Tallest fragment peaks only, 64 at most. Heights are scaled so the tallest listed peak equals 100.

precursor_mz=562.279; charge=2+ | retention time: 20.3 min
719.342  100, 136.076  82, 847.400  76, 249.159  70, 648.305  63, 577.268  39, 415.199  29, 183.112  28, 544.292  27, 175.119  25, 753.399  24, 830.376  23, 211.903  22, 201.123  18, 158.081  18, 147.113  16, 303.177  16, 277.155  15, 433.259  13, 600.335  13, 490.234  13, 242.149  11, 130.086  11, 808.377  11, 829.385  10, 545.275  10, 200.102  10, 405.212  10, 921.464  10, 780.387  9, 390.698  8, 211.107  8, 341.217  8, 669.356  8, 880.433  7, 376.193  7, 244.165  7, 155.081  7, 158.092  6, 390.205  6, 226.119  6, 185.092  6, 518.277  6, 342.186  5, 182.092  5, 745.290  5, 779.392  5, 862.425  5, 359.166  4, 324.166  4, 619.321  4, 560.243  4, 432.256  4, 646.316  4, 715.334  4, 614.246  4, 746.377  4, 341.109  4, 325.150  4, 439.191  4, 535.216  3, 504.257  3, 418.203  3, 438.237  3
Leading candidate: YLQAASNNSR (confidence 99%)
Formula: C46H74N16O17; Calculated monoisotopic mass: 1122.5418 Da; Bond coverage: 7 of 9; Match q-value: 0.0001; Measured neutral mass: 1122.543 Da
Assignments:
* 136.076 = imm Y
* 158.092 = y1-NH3
* 175.119 = y1
* 200.102 = int. QA
* 242.149 = int. LQ
* 249.159 = a2
* 277.155 = b2
* 359.166 = y3-NH3
* 376.193 = y3
* 405.212 = b3
* 415.199 = y8-H2O²⁺
* 490.234 = y4
* 560.243 = y5-NH3
* 577.268 = y5
* 648.305 = y6
* 719.342 = y7
* 829.385 = y8-H2O
* 830.376 = y8-NH3
* 847.400 = y8

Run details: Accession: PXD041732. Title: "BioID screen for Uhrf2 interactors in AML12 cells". Sample origin: Mus musculus. Experimental condition: strain: AML12; material: hepatocyte cell line cells; genotype: doxycycline-inducible Uhrf2-BioID; treatment: doxycycline + MG-132; dose: doxycycline 10 ug/ml, MG-132 5 uM; medium: DMEM, 10% FBS, 1% penicillin/streptomycin, 50 uM biotin; extract: streptavidin pull-down of biotinylated proteins. Digestion protease: trypsin. Instrument used: Q Exactive HF.